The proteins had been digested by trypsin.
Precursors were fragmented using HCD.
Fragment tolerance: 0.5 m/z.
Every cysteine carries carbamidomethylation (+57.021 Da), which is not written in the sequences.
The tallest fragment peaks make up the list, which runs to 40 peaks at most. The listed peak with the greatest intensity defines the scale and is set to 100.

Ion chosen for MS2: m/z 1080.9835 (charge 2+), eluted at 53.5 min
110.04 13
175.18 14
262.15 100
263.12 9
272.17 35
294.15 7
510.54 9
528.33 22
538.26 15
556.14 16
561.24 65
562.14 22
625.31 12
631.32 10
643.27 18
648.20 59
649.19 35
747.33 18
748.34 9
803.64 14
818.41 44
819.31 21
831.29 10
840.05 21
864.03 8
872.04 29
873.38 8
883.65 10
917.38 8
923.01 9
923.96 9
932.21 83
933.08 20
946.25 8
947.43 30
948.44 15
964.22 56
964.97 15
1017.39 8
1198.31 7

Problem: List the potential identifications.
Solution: FSPSHSSM[Oxidation]SHLEAVSPSDSR
ID confidence: 0.98

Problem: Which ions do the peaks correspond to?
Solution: 110.04 -> Imm-H, 175.18 -> y1, 262.15 -> y2, 528.33 -> a5, 538.26 -> b5-H2O, 556.14 -> b5, 561.24 -> y5, 562.14 -> y5 13C, 625.31 -> b6-H2O, 631.32 -> y6-NH3, 643.27 -> b6, 648.20 -> y6, 747.33 -> y7, 748.34 -> y7 13C, 803.64 -> y15++, 818.41 -> y8, 819.31 -> y8 13C, 872.04 -> y16++, 946.25 -> b9-H2O, 947.43 -> y9, 948.44 -> y9 13C, 964.22 -> b9 or y18++

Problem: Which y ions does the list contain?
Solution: y1, y2, y5, y6, y7, y8, y9, y15 and y16.

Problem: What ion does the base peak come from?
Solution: The signal at m/z 262.15 corresponds to y2, namely the last 2 residues (SR), charge 1+.

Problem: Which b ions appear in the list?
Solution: b5 and b6.

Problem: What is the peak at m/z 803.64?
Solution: You are looking at y15++ at m/z 803.64, which corresponds to the last 15 residues (SSMSHLEAVSPSDSR), charge 2+.